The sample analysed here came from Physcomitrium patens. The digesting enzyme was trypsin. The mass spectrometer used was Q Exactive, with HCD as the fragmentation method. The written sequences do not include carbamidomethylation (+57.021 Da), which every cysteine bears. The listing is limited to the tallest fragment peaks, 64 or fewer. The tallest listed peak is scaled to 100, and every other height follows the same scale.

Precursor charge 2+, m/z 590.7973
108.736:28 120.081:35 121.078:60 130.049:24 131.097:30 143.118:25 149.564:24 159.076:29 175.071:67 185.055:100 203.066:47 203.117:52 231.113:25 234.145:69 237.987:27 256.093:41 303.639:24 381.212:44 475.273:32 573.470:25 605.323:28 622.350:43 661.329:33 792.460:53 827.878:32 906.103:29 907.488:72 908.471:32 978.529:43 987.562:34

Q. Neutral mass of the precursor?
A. The expression (m/z − 1.00728) × 2 evaluates to 1179.580 Da.

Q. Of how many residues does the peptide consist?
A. Residue count: 11.

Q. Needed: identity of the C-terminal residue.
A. Lysine [K].

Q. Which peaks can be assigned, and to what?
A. {"234.15": "y2 +SK", "381.21": "y3 +F", "622.35": "y5 +QL", "792.46": "y7 +GL", "907.49": "y8 +D", "978.53": "y9 +A", "203.07": "b2 +DS", "605.32": "y5-NH3", "185.06": "b2-H2O", "256.09": "b3-H2O", "175.07": "a2", "159.08": "SA internal", "120.08": "F immonium"}

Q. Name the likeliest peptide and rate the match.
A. DSADGLQLFSK 0.99

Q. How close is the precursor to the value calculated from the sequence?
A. m/z calculated: 590.7959. Resulting error: +2.4 ppm.

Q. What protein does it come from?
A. Dirigent protein (LOC112291423, A0A2K1JFW9), residues 153 to 163.